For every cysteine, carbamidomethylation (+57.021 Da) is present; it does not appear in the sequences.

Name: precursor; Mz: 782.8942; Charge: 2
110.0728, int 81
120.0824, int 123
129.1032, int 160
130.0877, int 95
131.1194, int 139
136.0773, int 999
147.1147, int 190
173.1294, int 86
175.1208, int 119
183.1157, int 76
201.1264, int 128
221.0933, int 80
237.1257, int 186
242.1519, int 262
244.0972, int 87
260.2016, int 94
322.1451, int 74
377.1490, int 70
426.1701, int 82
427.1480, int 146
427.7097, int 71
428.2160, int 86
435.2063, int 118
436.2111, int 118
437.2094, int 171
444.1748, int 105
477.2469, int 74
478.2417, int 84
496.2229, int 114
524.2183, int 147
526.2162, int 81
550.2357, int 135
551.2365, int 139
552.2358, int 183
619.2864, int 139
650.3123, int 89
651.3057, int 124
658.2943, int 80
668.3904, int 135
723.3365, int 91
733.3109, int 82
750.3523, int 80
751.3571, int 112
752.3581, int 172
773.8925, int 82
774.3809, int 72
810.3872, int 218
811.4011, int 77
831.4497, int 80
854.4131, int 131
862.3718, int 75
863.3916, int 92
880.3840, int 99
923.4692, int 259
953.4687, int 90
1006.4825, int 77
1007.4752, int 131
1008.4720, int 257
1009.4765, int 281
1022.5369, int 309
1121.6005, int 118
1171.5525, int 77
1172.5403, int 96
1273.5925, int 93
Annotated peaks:
136.0773 immonium Y
175.1208 y1
244.0972 b2
426.1701 b4-H2O
427.1480 b4-NH3
444.1748 b4
526.2162 b5-NH3
723.3365 y6
773.8925 precursor-H2O++
774.3809 precursor-NH3++
810.3872 y7
923.4692 y8
1022.5369 y9
1121.6005 y10
First choice: QDEAVVLSYVNGDR
Certainty: firm, 99%
Modified residues: none
Formula: C66H105N19O25
Calculated monoisotopic mass: 1563.7529 Da
Mass error: +13.4 ppm
Bond coverage: 7 of 13
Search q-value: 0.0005
From protein: Cation-independent mannose-6-phosphate receptor (IGF2R, P11717)
Position in protein: 1879-1892
Measured neutral mass: 1563.774 Da
Peptide ends: one end was not made by the enzyme

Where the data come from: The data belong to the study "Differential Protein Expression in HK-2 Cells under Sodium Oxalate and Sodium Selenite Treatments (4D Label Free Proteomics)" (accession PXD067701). Sample origin: Homo sapiens. Sample conditions: strain: HK-2; material: cells. Enzyme: trypsin. The fragmentation method was HCD, and the measurements were made on Q Exactive.